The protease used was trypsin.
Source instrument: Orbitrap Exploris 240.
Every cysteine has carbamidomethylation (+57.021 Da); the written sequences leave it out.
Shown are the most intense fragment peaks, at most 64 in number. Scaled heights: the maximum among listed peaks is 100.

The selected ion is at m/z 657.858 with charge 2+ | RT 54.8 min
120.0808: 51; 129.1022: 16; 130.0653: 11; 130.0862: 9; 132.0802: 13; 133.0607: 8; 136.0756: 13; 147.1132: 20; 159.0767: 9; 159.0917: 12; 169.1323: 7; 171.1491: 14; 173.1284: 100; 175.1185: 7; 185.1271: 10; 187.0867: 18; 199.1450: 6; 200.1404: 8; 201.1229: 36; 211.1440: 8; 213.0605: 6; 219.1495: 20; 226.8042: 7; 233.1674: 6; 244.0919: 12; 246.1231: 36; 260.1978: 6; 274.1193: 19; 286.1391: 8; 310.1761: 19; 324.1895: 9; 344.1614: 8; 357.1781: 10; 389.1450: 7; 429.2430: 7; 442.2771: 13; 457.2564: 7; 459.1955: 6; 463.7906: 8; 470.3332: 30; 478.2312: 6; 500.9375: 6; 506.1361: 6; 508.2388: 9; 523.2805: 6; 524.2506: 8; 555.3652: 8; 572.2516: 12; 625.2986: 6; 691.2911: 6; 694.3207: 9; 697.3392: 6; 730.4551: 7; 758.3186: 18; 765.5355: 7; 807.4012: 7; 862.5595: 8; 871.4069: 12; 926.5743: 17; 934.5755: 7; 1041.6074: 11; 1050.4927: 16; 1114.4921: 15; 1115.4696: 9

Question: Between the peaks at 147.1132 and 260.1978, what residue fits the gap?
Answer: The gap amounts to 113.0846; the matching residue is leucine or isoleucine (L/I) at residue mass 113.0841.

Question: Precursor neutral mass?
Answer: First m/z − 1.00728, then × 2: 1313.701 Da.

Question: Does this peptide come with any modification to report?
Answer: Yes. To report: oxidation on M6.

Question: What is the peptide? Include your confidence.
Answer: SWDPVM(ox)IPLLK (secure)

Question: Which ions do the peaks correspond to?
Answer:
246.12 a2
470.33 y4
147.11 y1
274.12 b2
926.57 y8
129.10 y1-H2O
159.09 imm(W)
1041.61 y9
130.09 y1-NH3
463.79 y8++
730.46 y6
389.15 b3
260.20 y2
459.20 int DPVM(ox)

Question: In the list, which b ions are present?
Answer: b2 and b3.